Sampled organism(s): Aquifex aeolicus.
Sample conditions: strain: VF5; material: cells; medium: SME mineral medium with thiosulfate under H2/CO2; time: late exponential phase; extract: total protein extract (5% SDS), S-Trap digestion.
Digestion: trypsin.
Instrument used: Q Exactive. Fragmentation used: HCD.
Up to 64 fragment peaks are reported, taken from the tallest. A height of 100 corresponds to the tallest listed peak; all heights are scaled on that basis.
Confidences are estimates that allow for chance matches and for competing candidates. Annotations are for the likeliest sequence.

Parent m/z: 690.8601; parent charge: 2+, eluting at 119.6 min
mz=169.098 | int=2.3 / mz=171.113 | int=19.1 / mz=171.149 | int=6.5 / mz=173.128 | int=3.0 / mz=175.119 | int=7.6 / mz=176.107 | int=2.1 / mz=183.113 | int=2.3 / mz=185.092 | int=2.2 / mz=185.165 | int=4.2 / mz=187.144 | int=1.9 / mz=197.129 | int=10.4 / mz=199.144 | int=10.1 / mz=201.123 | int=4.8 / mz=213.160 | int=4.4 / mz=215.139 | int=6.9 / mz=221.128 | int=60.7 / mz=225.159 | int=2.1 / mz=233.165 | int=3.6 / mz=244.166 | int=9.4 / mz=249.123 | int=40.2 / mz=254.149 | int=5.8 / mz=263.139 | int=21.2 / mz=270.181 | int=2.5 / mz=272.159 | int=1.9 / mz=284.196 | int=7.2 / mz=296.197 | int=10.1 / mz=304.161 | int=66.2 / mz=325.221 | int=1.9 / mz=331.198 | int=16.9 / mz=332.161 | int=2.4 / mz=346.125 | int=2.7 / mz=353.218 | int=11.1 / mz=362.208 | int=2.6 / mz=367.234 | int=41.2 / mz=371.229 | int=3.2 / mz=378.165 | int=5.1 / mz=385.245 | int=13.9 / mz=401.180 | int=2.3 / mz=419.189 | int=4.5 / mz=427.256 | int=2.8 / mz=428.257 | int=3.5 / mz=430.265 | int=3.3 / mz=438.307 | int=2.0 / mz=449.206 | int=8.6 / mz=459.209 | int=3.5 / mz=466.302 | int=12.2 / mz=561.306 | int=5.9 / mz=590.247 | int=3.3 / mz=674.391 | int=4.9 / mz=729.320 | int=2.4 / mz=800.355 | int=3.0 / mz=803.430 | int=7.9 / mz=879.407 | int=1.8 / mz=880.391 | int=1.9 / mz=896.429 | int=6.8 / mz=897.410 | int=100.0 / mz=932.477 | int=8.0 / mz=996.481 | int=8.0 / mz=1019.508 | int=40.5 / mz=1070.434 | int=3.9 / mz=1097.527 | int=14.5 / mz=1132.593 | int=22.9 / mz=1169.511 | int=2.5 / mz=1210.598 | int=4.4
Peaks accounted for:
244.17 y2 +PK
331.20 y3 +S
430.27 y4 +V
561.31 y5 +M
674.39 y6 +L
803.43 y7 +E
932.48 y8 +E
1019.51 y9 +S
1132.59 y10 +I
249.12 b2 +TF
362.21 b3 +I
221.13 a2
346.13 internal SEE
459.21 internal ISEE
Peptide: TFISEELMVSPK, 0.99
Modified residues: none; Mass error: +3.6 ppm; Matched intensity: 33%; From protein: Malate dehydrogenase 1 (mdh1, O67655); Species: Aquifex aeolicus; Order taken from the database: T1-F2, P11-K12